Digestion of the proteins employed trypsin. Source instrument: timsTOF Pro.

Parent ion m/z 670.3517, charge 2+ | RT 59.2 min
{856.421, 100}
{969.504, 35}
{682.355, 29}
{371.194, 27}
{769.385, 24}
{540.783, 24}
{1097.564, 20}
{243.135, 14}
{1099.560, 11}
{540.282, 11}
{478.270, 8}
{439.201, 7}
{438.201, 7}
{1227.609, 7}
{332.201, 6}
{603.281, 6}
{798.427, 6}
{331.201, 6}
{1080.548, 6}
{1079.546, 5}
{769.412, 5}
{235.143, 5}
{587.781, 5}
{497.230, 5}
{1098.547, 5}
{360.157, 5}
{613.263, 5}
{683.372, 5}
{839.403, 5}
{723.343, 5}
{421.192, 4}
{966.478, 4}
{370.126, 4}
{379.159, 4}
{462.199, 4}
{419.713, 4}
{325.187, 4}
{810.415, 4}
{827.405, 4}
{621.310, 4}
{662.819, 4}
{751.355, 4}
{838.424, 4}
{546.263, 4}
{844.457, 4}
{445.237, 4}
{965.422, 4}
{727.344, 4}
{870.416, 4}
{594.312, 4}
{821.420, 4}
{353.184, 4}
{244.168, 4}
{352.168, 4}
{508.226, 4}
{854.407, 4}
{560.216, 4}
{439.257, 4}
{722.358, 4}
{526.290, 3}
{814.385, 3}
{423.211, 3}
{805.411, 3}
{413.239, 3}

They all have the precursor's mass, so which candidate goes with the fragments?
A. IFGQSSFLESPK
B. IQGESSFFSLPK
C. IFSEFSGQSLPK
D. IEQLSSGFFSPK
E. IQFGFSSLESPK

Option D: IEQLSSGFFSPK. b and y ions matched to peaks: 4 for A, 2 for B, 3 for C, 10 for D and 3 for E.

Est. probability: 99%
Explained peaks:
856.42  y8
969.50  y9
682.36  y6
371.19  b3
769.39  y7
1097.56  y10
243.14  b2
540.28  y10-H2O++
478.27  y4
439.20  SGFF internal
331.20  y3
1080.55  y10-NH3
1079.55  y10-H2O
839.40  y8-NH3
419.71  y8-H2O++
838.42  y8-H2O
353.18  b3-H2O
244.17  y2
352.17  GFF internal